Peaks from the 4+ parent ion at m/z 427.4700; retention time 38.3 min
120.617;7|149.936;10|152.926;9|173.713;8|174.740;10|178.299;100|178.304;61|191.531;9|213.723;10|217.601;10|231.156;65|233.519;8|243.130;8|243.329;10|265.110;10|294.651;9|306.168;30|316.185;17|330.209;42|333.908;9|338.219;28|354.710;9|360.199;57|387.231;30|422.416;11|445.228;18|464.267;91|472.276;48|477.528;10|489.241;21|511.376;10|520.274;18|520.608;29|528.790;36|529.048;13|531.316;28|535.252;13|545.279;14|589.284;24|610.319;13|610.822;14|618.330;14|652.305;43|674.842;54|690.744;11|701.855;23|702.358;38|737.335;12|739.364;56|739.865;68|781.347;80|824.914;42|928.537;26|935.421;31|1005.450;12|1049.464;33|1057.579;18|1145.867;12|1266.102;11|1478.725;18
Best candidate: GREEYEGPNKKPRF (prob. 99%)
Modifications: none
Formula: C75H115N23O23
Share of listed intensity explained: 63%
Bond coverage: 11 of 13
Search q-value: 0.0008
Taxon: Homo sapiens
Neutral mass: 1705.851 Da
Order not fixed by the main ion series: G7-P8, K11-P12
Fragment matches:
  464.27 z8++
  781.35 c6
  739.87 z12++ isotope
  231.16 c2
  360.20 c3
  739.36 z12++
  674.84 z11++
  652.31 c5
  330.21 z5++
  702.36 c12++ isotope
  528.79 z9++
  1049.46 c9
  935.42 c8
  306.17 z2
  387.23 z6++
  520.61 c13+++ isotope
  531.32 z4
  928.54 z8+H
  589.28 c10++
  701.86 c12++
  489.24 c4
  1478.73 z12+H
  1057.58 z9+H
  520.27 c13+++
  545.28 z13+++
  610.82 z10++ isotope
  610.32 z10++

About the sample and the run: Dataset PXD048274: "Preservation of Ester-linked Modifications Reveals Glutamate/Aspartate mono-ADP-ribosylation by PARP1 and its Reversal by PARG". In terms of species, the sample is from Homo sapiens. The study develops sample preparation that preserves labile ester-linked modifications to detect aspartate/glutamate mono-ADP-ribosylation by PARP1 and its removal by PARG. These runs are mono-ADP-ribose peptide enrichments (AbD43647 antibody) from H2O2-treated HPF1 knockout U2OS cells, prepared as whole cell lysate or nuclear soluble fraction and acquired with HCD- or ETD-based methods. The sample: strain: U2OS; material: cells; genotype: HPF1 knockout; treatment: hydrogen peroxide; dose: 2 mM; time: 10 min; extract: nuclear soluble fraction, mono-ADP-ribose peptide enrichment. For digestion, trypsin was used. For these measurements the instrument was Orbitrap Fusion Lumos and fragmentation was done by ETD.